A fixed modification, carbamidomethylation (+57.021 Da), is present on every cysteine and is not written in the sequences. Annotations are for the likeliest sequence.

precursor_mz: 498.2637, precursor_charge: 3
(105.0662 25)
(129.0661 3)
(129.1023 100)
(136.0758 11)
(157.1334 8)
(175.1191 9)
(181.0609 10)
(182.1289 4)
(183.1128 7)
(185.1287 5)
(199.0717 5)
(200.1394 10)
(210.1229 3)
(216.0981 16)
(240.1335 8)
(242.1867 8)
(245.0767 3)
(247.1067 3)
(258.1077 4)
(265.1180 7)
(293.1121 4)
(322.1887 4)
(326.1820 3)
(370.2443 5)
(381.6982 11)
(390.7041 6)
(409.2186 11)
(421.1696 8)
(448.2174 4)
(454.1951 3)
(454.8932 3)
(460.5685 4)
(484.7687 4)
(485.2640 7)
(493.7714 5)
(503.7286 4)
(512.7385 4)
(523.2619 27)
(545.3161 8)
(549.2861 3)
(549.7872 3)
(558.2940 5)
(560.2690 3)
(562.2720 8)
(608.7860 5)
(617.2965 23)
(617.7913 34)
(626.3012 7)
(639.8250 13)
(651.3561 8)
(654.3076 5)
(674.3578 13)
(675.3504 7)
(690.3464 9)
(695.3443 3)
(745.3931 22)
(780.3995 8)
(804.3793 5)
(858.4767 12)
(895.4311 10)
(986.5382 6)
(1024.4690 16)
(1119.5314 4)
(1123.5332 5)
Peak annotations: y1 = 175.1191 | y2 = 322.1887 | y3 = 409.2186 | y4 = 523.2619 | y5 = 651.3561 | y5 2+ = 326.1820 | y6 = 780.3995 | y6 2+ = 390.7041 | y7 = 895.4311 | y7 2+ = 448.2174 | y8 = 1024.4690 | y8 2+ = 512.7385 | y9 = 1123.5332 | y9 2+ = 562.2720 | y10 2+ = 626.3012 | y11 2+ = 690.3464 | y11 3+ = 460.5685 | b2 = 242.1867 | b3 = 370.2443 | y6-H2O 2+ = 381.6982 | y8-H2O 2+ = 503.7286 | y10-H2O 2+ = 617.2965 | y10-NH3 2+ = 617.7913
Best match: LKQVEDEKNSFR
Estimated confidence: high
PTMs: none | Formula: C64H105N19O22 | Precursor mass error: +0.7 ppm | Explained intensity: 37% | Bond coverage: 11 of 11 | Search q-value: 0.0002 | Protein match: Myosin-9 (MYH9, P35579) | Residues: 1331-1342 | Organism: Homo sapiens | Precursor neutral mass: 1491.769 Da

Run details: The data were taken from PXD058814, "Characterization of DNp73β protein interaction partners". The sample material stems from Homo sapiens. Recorded for this sample: strain: Saos-2; material: cells; extract: co-immunoprecipitate. Enzyme used for proteolysis: trypsin. The measurements used Q Exactive HF as the mass spectrometer and HCD for fragmentation.